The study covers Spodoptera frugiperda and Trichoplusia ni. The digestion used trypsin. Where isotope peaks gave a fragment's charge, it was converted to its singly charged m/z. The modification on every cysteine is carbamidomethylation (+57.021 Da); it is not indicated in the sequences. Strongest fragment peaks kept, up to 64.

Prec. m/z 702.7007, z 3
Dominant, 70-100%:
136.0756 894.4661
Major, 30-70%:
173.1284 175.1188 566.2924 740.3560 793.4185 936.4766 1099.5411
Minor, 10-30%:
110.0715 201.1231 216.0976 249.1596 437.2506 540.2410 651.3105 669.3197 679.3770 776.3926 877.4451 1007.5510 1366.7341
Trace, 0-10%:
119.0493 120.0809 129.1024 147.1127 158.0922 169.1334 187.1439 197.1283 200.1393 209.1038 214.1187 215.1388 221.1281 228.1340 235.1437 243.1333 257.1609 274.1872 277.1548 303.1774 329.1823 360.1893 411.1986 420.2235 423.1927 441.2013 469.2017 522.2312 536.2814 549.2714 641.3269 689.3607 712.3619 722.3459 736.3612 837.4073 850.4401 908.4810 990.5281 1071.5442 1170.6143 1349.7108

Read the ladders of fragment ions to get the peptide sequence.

Converting the precursor at m/z 702.7007 (3+) to neutral mass gives 2105.080 Da.

y ladder as read from the C-terminus, with water plus a proton (19.018) as the base:
y1 175.1188: +156.1010 = R
y2 274.1872: +99.0684 = V
y3 437.2506: +163.0634 = Y
y4 566.2924: +129.0418 = E
y5 679.3770: +113.0846 = L/I
y6 793.4185: +114.0415 = N
y7 894.4661: +101.0476 = T
y8 1007.5510: +113.0849 = L/I
y9 1170.6143: +163.0633 = Y
y11 1366.7341: +196.1198 = perhaps P + V (order unknown)
Taking the last y ion from MH+ leaves 739.35 = unidentified residues

The b ladder begins at 1.007 (a proton) and is read from the N-terminus:
b2 201.1231: +200.1158 = perhaps L/I + S, or T + V (order unknown)
b? 669.3197: +468.1966 = unidentified residues
b? 740.3560: +71.0363 = A
b? 837.4073: +97.0513 = P
b? 936.4766: +99.0693 = V
b? 1099.5411: +163.0645 = Y

These singly charged ions give only part of the sequence: [200.1158 Da][468.1966 Da]APVYLTNLEYVR. Read L as L or I.

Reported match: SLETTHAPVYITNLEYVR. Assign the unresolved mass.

- SL: calculated 200.116, observed 200.1158
- ETTH: calculated 468.197, observed 468.1966
Whole peptide: calculated 2105.079 Da, measured 2105.080.

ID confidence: very strong, 99%
Interpreted peaks:
175.1188 → y1+
274.1872 → y2+
437.2506 → y3+
566.2924 → y4+
679.3770 → y5+
793.4185 → y6+
894.4661 → y7+
1007.5510 → y8+
1170.6143 → y9+
1366.7341 → y11+
201.1231 → b2+
669.3197 → b6+
740.3560 → b7+
837.4073 → b8+
936.4766 → b9+
1099.5411 → b10+
158.0922 → y1-NH3+
257.1609 → y2-NH3+
420.2235 → y3-NH3+
549.2714 → y4-NH3+
776.3926 → y6-NH3+
877.4451 → y7-NH3+
990.5281 → y8-NH3+
1349.7108 → y11-NH3+
651.3105 → b6-H2O+
722.3459 → b7-H2O+
173.1284 → a2+
641.3269 → a6+
712.3619 → a7+
908.4810 → a9+
1071.5442 → a10+
169.1334 → internal PV-CO
187.1439 → internal IT-CO
197.1283 → internal PV
200.1393 → internal NL-CO
209.1038 → internal HA
215.1388 → internal IT
216.0976 → internal TN
228.1340 → internal NL
243.1333 → internal LE
249.1596 → internal YI-CO
277.1548 → internal YI
329.1823 → internal ITN
360.1893 → internal PVY
411.1986 → internal TTHA
469.2017 → internal ETTH
110.0715 → imm H
136.0756 → imm Y